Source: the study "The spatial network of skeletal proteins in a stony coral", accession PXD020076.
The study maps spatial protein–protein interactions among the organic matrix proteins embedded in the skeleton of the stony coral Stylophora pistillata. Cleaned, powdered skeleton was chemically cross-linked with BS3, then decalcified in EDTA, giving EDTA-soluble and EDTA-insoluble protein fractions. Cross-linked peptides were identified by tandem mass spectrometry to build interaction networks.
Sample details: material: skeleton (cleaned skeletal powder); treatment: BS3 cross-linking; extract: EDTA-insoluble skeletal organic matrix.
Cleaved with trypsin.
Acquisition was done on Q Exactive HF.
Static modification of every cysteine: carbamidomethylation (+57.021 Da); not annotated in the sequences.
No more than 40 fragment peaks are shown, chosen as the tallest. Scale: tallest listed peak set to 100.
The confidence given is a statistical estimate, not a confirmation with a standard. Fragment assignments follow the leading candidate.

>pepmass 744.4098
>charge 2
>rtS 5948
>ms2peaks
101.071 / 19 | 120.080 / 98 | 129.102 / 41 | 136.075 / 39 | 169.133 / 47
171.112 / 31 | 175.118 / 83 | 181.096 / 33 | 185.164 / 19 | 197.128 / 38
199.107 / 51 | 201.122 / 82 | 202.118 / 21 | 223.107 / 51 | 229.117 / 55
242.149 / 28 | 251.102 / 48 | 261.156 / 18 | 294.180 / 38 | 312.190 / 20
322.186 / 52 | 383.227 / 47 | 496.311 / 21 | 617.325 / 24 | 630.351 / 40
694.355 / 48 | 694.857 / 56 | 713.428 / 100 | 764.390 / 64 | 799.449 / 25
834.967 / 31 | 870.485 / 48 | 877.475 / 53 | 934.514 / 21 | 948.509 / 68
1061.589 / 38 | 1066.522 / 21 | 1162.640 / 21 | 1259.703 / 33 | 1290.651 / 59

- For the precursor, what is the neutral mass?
  1486.805 Da = 2 × (m/z − 1.00728).

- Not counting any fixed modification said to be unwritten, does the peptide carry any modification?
  Modifications to report: none.

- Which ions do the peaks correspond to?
  261.156 = y2 +NK, 617.325 = y6, 764.390 = y7 +F, 877.475 = y8 +I, 948.509 = y9 +A, 1061.589 = y10 +L, 1162.640 = y11 +T, 1259.703 = y12 +P, 630.351 = y12++, 229.117 = b2 +VE, 129.102 = y1-H2O, 201.122 = a2, 294.180 = PTL-H2O internal, 312.190 = PTL internal, 383.227 = PTLA internal, 496.311 = PTLAI internal, 120.080 = immonium F

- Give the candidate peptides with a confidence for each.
  1. VEPTLAIFADVANK (prob. 99%)

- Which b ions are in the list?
  b2.

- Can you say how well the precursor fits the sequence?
  From the calculated m/z, 744.4088, an error of +1.3 ppm follows.

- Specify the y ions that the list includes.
  y2, y6, y7, y8, y9, y10, y11 and y12.

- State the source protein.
  Sortilin-related receptor (SORL1, A0A2B4RNG0), residues 525 to 538.